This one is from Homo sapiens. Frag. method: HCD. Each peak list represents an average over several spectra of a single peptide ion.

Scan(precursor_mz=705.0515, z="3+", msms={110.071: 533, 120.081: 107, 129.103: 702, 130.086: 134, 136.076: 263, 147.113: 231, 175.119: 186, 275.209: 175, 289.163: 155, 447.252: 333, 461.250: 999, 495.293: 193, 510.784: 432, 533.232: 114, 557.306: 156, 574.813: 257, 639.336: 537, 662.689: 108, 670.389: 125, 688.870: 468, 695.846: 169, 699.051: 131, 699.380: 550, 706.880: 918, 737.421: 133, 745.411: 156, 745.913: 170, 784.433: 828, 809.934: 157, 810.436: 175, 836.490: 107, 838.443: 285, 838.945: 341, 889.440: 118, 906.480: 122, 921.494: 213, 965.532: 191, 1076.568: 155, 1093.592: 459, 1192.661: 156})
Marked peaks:
y(1) +K 147.113
y(2) +K 275.209
y(4) +GY 495.293
y(6) +LE 737.421
y(7) +V 836.490
y(8) +E 965.532
y(9) +Q 1093.592
y(10) +V 1192.661
b(5) 557.306
b(6) +L 670.389
b(7) +N 784.433
b(8) +H 921.494
b(8)^2 461.250
b(9)^2 +V 510.784
b(10)^2 +Q 574.813
b(11)^2 +E 639.336
b(12)^2 +V 688.870
b(13)^2 +L 745.411
b(14)^2 +E 809.934
b(15)^2 +G 838.443
y(1)-H2O 129.103
y(1)-NH3 130.086
y(9)-NH3 1076.568
prec-H2O^3 699.051
prec-NH3^3 699.380
immonium H 110.071
immonium Y 136.076
b(13)^2 isotope 745.913
b(14)^2 isotope 810.436
b(15)^2 isotope 838.945
Candidate: RLASELNHVQEVLEGYKK (confidence 0.99)
Modified residues: none
Cleavages seen: 13 of 17